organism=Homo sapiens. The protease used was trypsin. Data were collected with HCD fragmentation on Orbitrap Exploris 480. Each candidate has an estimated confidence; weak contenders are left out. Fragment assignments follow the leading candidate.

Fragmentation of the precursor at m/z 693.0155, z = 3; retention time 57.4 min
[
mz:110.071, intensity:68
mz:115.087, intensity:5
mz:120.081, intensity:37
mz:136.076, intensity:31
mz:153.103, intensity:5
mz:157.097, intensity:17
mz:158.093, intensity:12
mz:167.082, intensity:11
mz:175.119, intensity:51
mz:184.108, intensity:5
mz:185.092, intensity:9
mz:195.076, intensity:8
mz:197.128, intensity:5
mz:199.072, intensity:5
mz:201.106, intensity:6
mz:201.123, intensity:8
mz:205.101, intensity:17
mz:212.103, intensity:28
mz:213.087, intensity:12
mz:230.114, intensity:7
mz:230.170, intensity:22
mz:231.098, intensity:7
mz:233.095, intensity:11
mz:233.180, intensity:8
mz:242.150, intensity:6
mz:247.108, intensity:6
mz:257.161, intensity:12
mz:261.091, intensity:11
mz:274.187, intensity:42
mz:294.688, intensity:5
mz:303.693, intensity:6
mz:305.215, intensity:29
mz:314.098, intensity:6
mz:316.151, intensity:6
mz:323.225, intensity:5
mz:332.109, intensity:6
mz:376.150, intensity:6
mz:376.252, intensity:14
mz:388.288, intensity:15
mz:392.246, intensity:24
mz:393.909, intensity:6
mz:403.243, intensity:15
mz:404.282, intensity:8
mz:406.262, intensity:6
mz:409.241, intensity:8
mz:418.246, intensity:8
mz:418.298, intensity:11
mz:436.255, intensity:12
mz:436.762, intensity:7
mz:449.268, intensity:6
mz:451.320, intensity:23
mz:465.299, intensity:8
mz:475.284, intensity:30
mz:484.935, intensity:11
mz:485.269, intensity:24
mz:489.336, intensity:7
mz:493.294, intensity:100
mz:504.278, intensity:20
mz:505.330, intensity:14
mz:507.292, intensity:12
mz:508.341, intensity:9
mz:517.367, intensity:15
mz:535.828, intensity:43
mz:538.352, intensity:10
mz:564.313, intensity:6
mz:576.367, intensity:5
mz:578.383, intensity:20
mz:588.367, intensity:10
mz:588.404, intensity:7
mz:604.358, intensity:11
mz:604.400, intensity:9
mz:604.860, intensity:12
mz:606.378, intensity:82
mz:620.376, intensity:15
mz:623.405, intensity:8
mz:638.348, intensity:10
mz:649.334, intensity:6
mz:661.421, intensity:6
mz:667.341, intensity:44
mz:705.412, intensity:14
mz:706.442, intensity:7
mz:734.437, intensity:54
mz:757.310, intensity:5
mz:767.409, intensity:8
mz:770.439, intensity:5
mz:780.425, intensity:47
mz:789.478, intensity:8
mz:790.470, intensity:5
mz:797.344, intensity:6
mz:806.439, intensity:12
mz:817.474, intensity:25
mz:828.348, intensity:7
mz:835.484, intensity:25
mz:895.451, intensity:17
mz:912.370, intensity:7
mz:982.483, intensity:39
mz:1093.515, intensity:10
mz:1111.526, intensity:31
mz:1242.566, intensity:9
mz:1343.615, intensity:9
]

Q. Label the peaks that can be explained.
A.
493.294 b2
606.378 b3
734.437 b4
175.119 y1
780.425 y6
667.341 y5
274.187 y2
982.483 y8
136.076 Y immonium
1111.526 y9
475.284 b2-H2O
305.215 tag ion
212.103 int. QT-H2O
817.474 b5-H2O
835.484 b5
392.246 b1
578.383 a3
504.278 y4
205.101 int. TM-CO
895.451 y7
213.087 int. TE-H2O
257.161 y2-NH3
158.093 y1-NH3
233.095 int. TM
261.091 int. ME
1093.515 y9-H2O
588.367 b3-H2O
1242.566 y10
1343.615 y11
465.299 a2
231.098 int. TE
230.114 int. QT
706.442 a4
316.151 int. SDI
314.098 int. ESD-H2O
242.150 int. LQ
332.109 int. ESD
649.334 y5-H2O

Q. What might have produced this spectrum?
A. (tmtpro)-STLQTMESDIYTEVR [99%]

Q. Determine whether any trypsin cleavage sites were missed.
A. No missed cleavages.

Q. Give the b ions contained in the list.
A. b1, b2, b3, b4 and b5.